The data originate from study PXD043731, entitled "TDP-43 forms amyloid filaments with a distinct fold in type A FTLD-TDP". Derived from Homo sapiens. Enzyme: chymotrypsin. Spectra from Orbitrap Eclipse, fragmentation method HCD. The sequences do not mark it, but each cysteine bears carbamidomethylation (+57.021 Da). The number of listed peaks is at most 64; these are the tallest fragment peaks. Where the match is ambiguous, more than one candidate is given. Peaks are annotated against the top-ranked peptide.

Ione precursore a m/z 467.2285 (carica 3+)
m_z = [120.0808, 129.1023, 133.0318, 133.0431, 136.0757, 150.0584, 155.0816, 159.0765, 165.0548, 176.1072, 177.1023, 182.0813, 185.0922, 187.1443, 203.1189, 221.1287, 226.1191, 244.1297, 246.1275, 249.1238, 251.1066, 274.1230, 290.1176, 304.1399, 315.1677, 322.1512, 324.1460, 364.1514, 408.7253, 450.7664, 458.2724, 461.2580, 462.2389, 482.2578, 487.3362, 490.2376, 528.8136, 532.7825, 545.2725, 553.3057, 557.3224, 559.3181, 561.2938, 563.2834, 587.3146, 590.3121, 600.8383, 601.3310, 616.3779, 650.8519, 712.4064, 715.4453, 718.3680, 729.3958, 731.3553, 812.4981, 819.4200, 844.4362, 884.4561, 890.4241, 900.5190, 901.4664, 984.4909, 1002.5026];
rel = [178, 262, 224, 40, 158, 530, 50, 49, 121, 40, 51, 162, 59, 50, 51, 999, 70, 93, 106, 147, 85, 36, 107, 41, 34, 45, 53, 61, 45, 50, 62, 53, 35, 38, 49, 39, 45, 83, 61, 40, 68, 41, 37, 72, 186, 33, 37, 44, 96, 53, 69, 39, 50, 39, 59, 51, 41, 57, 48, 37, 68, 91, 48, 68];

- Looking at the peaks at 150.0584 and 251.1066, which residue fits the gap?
  gap=101.0482; residue=threonine (T); residue mass=101.0477

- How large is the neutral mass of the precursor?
  Using (m/z − 1.00728) × 3, the mass is 1398.664 Da.

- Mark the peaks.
  120.0808: F immonium
133.0431: C(cam) immonium
150.0584: y1
221.1287: a2
249.1238: b2
251.1066: y2
290.1176: y3-H2O
315.1677: DKA internal
364.1514: b3
462.2389: FDKA internal
490.2376: b8++
545.2725: b5-H2O
563.2834: b5
890.4241: y8-H2O

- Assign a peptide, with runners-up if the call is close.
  {"TFDKAKQCIGTM": 0.99}

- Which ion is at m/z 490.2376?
  The signal at m/z 490.2376 is annotated b8++: the first 8 residues (TFDKAKQC), charge 2+.

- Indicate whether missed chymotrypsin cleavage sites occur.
  Yes: after F2 (1 in all).

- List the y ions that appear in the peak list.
  y1 and y2.